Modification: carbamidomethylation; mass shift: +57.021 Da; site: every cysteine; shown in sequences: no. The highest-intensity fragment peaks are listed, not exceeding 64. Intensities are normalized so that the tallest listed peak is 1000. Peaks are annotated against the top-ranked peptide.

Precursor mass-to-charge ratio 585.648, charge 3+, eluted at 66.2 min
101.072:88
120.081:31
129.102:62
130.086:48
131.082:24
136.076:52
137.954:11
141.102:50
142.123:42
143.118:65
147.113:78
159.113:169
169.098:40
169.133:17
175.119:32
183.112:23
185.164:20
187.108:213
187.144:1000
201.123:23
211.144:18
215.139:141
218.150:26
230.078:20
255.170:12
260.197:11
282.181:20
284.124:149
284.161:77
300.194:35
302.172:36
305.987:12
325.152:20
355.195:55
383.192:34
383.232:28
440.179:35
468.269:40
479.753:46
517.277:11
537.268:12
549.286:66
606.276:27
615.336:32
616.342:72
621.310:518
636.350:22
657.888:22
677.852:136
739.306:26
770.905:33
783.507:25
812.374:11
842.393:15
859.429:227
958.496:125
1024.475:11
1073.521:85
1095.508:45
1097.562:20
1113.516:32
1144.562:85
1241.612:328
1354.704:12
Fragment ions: 147.113: y1+, 218.150: y2+, 606.276: y5+, 859.429: y7+, 958.496: y8+, 479.753: y8++, 1073.521: y9+, 537.268: y9++, 1144.562: y10+, 1241.612: y11+, 621.310: y11++, 1354.704: y12+, 677.852: y12++, 770.905: y14++, 215.139: b2+, 302.172: b3+, 129.102: y1-H2O+, 130.086: y1-NH3+, 201.123: y2-NH3+, 842.393: y7-NH3+, 284.161: b3-H2O+, 383.232: b4-H2O+, 187.144: a2+, 141.102: int. PA-CO, 159.113: int. SV-CO, 169.098: int. PA, 187.108: int. SV, 211.144: int. LP, 282.181: int. LPA, 284.124: int. PAD, 300.194: int. ISV, 383.192: int. PADV, 636.350: int. PADVPR
Putative peptide: TISVLPADVPRPCMAK (prob. 0.99)
Modifications: only the fixed ones
Elemental formula: C76H131N21O22S2
Theoretical neutral mass: 1753.9219 Da
Explained intensity: 80%
Cleavages seen: 11 of 15
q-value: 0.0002
Organism: Clostridioides difficile

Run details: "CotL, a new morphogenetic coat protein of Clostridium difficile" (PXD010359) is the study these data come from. Sample origin: Clostridioides difficile 630. Conditions of this sample: strain: 630; material: spores; extract: total spore proteins, urea 8 M. Proteolytic enzyme: trypsin. Note that the data were acquired on Q Exactive HF with HCD fragmentation.